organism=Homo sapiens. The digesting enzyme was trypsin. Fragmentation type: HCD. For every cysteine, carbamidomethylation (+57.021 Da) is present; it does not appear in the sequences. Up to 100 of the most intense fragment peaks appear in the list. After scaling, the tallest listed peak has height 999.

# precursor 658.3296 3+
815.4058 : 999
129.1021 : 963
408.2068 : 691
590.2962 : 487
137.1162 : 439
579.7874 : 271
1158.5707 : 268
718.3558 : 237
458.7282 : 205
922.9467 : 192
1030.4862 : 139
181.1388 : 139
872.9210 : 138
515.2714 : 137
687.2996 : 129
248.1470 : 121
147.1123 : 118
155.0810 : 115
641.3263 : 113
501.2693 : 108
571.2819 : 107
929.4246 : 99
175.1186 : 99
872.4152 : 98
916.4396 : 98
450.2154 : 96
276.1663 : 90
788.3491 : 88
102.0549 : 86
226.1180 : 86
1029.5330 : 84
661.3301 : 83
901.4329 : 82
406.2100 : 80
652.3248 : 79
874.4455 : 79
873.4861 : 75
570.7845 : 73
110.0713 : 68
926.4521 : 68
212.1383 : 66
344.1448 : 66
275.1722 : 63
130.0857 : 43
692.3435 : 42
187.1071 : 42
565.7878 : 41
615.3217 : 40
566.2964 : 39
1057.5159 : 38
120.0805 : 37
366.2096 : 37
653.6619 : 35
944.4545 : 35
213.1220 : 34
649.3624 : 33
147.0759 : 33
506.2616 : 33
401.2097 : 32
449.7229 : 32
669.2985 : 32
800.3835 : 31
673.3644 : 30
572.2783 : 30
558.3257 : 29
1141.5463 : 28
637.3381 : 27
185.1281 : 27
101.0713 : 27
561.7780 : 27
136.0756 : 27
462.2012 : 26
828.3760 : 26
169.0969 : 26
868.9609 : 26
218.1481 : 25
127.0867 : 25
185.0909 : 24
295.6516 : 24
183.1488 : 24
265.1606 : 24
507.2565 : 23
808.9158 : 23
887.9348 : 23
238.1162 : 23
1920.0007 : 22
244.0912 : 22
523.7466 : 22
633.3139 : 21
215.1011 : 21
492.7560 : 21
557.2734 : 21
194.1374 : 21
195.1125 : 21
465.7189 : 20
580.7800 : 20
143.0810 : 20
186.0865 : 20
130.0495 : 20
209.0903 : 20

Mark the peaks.
147.1123 y1 +K
218.1481 y2 +A
275.1722 y3 +G
406.2100 y4 +M
590.2962 y6 +PS
295.6516 y6++
661.3301 y7 +A
718.3558 y8 +G
815.4058 y9 +P
408.2068 y9++
944.4545 y10 +E
1057.5159 y11 +L
872.4152 y17++
922.9467 y18++ +T
558.3257 b5
673.3644 b6 +D
401.2097 b7++ +Q
916.4396 b8 +D
458.7282 b8++
1029.5330 b9 +L
515.2714 b9++
1158.5707 b10 +E
579.7874 b10++
692.3435 b13++ +PGA
129.1021 y1-H2O
130.0857 y1-NH3
238.1162 y5-H2O++
572.2783 y6-H2O
926.4521 y10-H2O
212.1383 b2-H2O
213.1220 b2-NH3
449.7229 b8-H2O++
450.2154 b8-NH3++
506.2616 b9-H2O++
1141.5463 b10-NH3
570.7845 b10-H2O++
571.2819 b10-NH3++
652.3248 p-H2O+++
127.0867 PG-CO internal
155.0810 PG internal
169.0969 AP internal
185.0909 PS internal
226.1180 PGA internal
244.0912 DQ internal
101.0713 Q immonium
102.0549 E immonium
872.9210 y17++ M+1

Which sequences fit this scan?
KTTARDQDLEPGAPSMGAK 0.99

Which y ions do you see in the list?
y1, y2, y3, y4, y6, y7, y8, y9, y10, y11, y17 and y18.

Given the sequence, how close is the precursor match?
Using the theoretical m/z of 658.3301, one obtains an error of -0.7 ppm.

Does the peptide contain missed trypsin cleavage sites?
2 in total, after K1 and R5.

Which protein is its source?
Bifunctional glutamate/proline--tRNA ligase (EPRS1, P07814), residues 1459 to 1477.